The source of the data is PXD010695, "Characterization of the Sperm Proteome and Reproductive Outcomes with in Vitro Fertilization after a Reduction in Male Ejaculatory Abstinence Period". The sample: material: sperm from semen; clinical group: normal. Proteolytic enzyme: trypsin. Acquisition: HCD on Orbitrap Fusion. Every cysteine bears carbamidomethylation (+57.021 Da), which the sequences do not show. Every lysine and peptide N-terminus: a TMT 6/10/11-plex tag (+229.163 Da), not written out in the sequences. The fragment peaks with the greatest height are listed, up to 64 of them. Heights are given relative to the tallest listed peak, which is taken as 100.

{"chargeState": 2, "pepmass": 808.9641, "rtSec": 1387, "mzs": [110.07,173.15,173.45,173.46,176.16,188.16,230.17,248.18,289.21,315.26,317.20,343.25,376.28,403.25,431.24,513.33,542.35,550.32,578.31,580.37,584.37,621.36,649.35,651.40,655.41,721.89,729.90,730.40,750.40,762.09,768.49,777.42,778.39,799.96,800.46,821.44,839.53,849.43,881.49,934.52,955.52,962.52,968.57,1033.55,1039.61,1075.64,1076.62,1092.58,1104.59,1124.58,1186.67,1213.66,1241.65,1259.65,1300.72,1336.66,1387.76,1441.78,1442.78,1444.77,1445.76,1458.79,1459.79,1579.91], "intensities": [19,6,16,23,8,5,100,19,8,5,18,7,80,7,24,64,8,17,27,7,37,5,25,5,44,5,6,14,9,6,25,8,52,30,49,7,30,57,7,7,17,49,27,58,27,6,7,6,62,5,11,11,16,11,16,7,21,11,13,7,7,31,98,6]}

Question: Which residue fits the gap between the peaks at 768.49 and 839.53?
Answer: Here the gap is 71.04, a match for alanine (A) with its residue mass of 71.04.

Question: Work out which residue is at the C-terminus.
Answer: K, that is, lysine.

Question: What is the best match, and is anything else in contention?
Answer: SNFAEALAAHK
Assignment confidence: near certain

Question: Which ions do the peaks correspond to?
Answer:
376.28 → y1
513.33 → y2
584.37 → y3
655.41 → y4
768.49 → y5
839.53 → y6
968.57 → y7
1039.61 → y8
1300.72 → y10
317.20 → b1
431.24 → b2
578.31 → b3
649.35 → b4
778.39 → b5
849.43 → b6
962.52 → b7
1033.55 → b8
1104.59 → b9
1241.65 → b10
289.21 → a1
403.25 → a2
550.32 → a3
621.36 → a4
750.40 → a5
821.44 → a6
934.52 → a7
1213.66 → a10
799.96 → prec-H2O²⁺
800.46 → prec-NH3²⁺
110.07 → immonium H
230.17 → tag ion

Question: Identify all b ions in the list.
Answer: b1, b2, b3, b4, b5, b6, b7, b8, b9 and b10.